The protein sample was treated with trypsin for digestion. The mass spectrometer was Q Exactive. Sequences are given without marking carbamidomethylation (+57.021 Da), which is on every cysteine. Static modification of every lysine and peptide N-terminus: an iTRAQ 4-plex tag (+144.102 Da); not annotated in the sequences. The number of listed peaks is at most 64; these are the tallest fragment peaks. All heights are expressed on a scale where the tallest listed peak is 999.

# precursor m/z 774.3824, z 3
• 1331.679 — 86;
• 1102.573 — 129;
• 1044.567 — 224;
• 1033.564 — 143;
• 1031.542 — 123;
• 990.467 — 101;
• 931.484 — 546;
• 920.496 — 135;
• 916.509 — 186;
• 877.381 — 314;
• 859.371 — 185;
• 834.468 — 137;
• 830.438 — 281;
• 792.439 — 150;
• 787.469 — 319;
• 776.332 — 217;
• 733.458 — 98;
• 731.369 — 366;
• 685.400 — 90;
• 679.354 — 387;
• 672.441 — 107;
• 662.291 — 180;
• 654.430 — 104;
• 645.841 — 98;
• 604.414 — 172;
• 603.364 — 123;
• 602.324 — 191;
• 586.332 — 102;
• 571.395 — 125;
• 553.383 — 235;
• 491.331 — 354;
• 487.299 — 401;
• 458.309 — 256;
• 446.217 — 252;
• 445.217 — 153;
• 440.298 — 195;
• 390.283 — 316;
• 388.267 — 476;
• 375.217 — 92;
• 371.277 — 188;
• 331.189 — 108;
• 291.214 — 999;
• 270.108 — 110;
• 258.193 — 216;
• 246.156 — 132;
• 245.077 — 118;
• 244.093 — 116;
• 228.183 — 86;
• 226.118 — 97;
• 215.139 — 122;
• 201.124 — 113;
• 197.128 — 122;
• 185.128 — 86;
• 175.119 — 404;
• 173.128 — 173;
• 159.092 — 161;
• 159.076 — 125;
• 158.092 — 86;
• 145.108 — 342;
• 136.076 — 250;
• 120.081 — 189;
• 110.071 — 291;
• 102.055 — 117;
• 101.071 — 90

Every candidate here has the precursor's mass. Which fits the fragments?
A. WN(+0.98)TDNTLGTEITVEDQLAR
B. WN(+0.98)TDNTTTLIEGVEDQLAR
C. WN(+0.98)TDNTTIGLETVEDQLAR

A, peptide WN(+0.98)TDNTLGTEITVEDQLAR.

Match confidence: very strong, 99%
Annotated peaks: {"931.484": "y8", "175.119": "y1", "487.299": "y4", "731.369": "y6", "145.108": "cleaved tag", "877.381": "b6", "830.438": "y7", "446.217": "b2", "1044.567": "y9", "776.332": "b5", "602.324": "y5", "859.371": "b6-H2O", "662.291": "b4", "159.092": "immonium W", "246.156": "y2", "102.055": "immonium E", "331.189": "b1", "990.467": "b7", "101.071": "immonium Q", "158.092": "y1-NH3", "1331.679": "y12"}